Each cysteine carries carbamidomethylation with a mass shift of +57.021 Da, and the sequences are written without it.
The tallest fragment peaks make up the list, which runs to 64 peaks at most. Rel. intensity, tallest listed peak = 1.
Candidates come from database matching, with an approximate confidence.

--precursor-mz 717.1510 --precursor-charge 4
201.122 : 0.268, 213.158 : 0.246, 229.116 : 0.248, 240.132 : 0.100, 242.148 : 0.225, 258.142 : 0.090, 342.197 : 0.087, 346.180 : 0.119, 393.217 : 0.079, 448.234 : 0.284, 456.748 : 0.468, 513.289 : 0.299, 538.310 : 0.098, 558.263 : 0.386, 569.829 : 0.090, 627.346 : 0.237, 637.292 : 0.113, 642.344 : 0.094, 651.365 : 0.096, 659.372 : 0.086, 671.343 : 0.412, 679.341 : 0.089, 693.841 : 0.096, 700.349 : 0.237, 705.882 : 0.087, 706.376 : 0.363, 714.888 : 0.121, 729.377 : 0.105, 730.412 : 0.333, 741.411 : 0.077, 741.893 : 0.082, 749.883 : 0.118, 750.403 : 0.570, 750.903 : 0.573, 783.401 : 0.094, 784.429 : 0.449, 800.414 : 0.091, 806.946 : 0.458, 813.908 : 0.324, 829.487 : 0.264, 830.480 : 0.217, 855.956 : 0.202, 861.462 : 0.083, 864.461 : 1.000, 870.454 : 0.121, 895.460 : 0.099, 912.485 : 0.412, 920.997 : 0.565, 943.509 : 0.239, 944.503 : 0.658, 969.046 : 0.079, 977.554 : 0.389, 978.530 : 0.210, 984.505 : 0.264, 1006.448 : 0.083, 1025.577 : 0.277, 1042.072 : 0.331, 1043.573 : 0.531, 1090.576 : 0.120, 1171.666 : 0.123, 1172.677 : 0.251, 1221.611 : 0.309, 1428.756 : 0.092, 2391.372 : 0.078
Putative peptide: KYEHLLQLLDLAQEKVDVANRLEK
Certainty: 99%
Modifications: none
Formula: C128H213N35O39
Monoisotopic mass: 2864.5760 Da
Share of listed intensity explained: 73%
Backbone bonds with an ion: 15 of 23
Source protein: Periplakin (PPL, O60437)
Position in protein: 596-619
Neutral mass: 2864.575 Da
Residues the ladder does not order: K1-H4, Q13-E14, N20-K24
Ion assignments:
201.122 : 0.268 = int. LD-28, 213.158 : 0.246 = ?, 229.116 : 0.248 = int. LD, 240.132 : 0.100 = ?, 242.148 : 0.225 = int. LQ, 258.142 : 0.090 = y2-18, 342.197 : 0.087 = int. LLD, 346.180 : 0.119 = ?, 393.217 : 0.079 = a3, 448.234 : 0.284 = b7-17^2, 456.748 : 0.468 = b7^2, 513.289 : 0.299 = b8^2, 538.310 : 0.098 = y14^3, 558.263 : 0.386 = b4, 569.829 : 0.090 = b9^2, 627.346 : 0.237 = b10^2, 637.292 : 0.113 = ?, 642.344 : 0.094 = y5-17, 651.365 : 0.096 = ?, 659.372 : 0.086 = y5, 671.343 : 0.412 = b5, 679.341 : 0.089 = ?, 693.841 : 0.096 = ?, 700.349 : 0.237 = ?, 705.882 : 0.087 = y12-18^2, 706.376 : 0.363 = y12-17^2, 714.888 : 0.121 = y12^2, 729.377 : 0.105 = ?, 730.412 : 0.333 = y6, 741.411 : 0.077 = y13-18^2, 741.893 : 0.082 = y13-17^2, 749.883 : 0.118 = ?, 750.403 : 0.570 = y13^2, 750.903 : 0.573 = y13^2+i, 783.401 : 0.094 = ?, 784.429 : 0.449 = b6, 800.414 : 0.091 = ?, 806.946 : 0.458 = y14^2, 813.908 : 0.324 = ?, 829.487 : 0.264 = y7, 830.480 : 0.217 = ?, 855.956 : 0.202 = y15-17^2, 861.462 : 0.083 = ?, 864.461 : 1.000 = y15^2, 870.454 : 0.121 = ?, 895.460 : 0.099 = b7-17, 912.485 : 0.412 = b7, 920.997 : 0.565 = y16^2, 943.509 : 0.239 = ?, 944.503 : 0.658 = y8, 969.046 : 0.079 = y17-17^2, 977.554 : 0.389 = y17^2, 978.530 : 0.210 = ?, 984.505 : 0.264 = ?, 1006.448 : 0.083 = ?, 1025.577 : 0.277 = b8, 1042.072 : 0.331 = ?, 1043.573 : 0.531 = y9, 1090.576 : 0.120 = ?, 1171.666 : 0.123 = y10, 1172.677 : 0.251 = ?, 1221.611 : 0.309 = ?, 1428.756 : 0.092 = y12, 2391.372 : 0.078 = ?

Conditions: Species: Homo sapiens. The sample: material: urine; method: MStern blot, Q Exactive, 75 min gradient, DDA. Protein digestion was performed with trypsin. Acquired with HCD fragmentation.